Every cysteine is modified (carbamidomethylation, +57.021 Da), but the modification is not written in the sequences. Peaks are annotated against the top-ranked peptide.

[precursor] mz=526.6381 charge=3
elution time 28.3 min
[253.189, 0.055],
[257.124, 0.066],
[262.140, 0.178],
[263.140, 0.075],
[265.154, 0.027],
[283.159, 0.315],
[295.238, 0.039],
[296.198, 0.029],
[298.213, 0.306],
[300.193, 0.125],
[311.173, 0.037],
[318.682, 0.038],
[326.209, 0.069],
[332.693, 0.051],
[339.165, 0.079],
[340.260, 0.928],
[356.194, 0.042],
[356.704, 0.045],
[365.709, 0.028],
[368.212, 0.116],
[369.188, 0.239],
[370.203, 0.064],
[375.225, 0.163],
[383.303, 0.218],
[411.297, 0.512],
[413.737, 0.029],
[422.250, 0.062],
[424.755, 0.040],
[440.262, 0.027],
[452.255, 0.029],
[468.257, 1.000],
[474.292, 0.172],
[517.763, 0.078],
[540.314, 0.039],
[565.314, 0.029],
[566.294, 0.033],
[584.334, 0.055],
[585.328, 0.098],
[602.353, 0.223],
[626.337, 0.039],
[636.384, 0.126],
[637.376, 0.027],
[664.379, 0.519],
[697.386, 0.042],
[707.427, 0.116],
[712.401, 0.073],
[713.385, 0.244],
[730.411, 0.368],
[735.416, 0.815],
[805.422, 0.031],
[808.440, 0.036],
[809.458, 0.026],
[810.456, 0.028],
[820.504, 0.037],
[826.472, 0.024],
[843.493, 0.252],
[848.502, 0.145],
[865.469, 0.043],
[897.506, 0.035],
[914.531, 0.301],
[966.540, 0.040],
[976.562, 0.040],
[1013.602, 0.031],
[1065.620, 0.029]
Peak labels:
mz,ion
262.140,y2 +DK
375.225,y3 +L
474.292,y4 +V
602.353,y5 +Q
730.411,y6 +Q
365.709,y6++
843.493,y7 +L
422.250,y7++
914.531,y8 +A
1013.602,y9 +V
369.188,b3 +RPD
468.257,b4 +V
565.314,b5 +P
283.159,b5++
664.379,b6 +V
332.693,b6++
735.416,b7 +A
368.212,b7++
848.502,b8 +L
424.755,b8++
976.562,b9 +Q
585.328,y5-NH3
712.401,y6-H2O
713.385,y6-NH3
356.704,y6-H2O++
826.472,y7-NH3
413.737,y7-NH3++
897.506,y8-NH3
440.262,a4
636.384,a6
820.504,a8
257.124,int QQ
296.198,int VPV
356.194,int QQV
Top candidate: RPDVPVALQQVLDK, probability 0.99
Monoisotopic mass: 1576.8937 Da
Precursor error: -0.8 ppm
Intensity explained: 65%
Backbone bonds with an ion: 10 of 13
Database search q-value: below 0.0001
From protein: Serine/threonine-protein kinase pkn6 (pkn6, P54738)
Protein's organism: Myxococcus xanthus

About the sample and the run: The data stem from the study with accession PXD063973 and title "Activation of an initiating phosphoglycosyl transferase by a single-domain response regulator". The sample was obtained from Myxococcus xanthus DK 1622. Cells grown exponentially in 1% CTT broth; whole-cell SLS lysis, trypsin digest and DIA, or biotin labelling, streptavidin pull-down and on-bead digest with DDA; nanoLC C18, Orbitrap Exploris 480, HCD. Recorded for this sample: strain: DK1622 background; material: cells. The digestion used trypsin. Recorded with HCD fragmentation (instrument: Orbitrap Exploris 480).